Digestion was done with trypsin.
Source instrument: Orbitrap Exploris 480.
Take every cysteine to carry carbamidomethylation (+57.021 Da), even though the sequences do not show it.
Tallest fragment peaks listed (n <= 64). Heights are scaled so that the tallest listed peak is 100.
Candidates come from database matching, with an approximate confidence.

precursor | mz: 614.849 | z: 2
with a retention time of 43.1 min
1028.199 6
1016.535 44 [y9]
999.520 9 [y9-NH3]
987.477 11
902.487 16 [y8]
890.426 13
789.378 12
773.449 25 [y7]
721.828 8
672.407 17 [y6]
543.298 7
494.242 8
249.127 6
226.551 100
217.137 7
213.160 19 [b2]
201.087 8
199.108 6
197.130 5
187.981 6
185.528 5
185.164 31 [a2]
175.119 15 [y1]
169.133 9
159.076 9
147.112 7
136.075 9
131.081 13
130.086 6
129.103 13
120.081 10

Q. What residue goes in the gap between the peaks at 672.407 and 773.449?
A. With a residue mass of 101.048, threonine (T) matches the gap of 101.042.

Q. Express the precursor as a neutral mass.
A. Neutral mass = 2 × (m/z − 1.00728) = 1227.683 Da.

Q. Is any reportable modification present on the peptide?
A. None to report.

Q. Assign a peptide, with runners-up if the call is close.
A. VLNETGEVLVR, firm, 99%

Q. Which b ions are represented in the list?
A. b2.

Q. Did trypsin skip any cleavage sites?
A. The peptide contains none.

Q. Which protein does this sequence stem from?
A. Queuosine 5'-phosphate N-glycosylase/hydrolase (FOMPIDRAFT_1160066, S8FMN4, Fomitopsis schrenkii), residues 173 to 183.